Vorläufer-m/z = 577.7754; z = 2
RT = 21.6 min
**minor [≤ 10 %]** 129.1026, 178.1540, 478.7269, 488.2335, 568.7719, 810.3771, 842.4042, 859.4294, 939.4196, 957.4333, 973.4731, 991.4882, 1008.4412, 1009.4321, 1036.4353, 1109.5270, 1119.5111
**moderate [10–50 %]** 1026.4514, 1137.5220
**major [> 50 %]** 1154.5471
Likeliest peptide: KSETRQENY (99%)
Elemental formula: C47H75N15O19; Precursor mass error: -0.1 ppm; Intensity explained: 80%; Backbone bonds with an ion: 5 of 8; Stretches of unproven order: T4-E7
Fragment assignments: 478.7269 b8-NH3 2+; 568.7719 parent-H2O 2+; 810.3771 y6; 842.4042 b7-NH3; 859.4294 b7; 939.4196 y7; 973.4731 b8; 1008.4412 y8-H2O; 1009.4321 y8-NH3; 1026.4514 y8; 1154.5471 parent

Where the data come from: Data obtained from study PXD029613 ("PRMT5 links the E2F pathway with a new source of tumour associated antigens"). The biological source of the sample is Homo sapiens. The sample: strain: HCT116; material: colon cancer cells. The peptides were analyzed without enzymatic digestion. Instrument used: Orbitrap Fusion Lumos.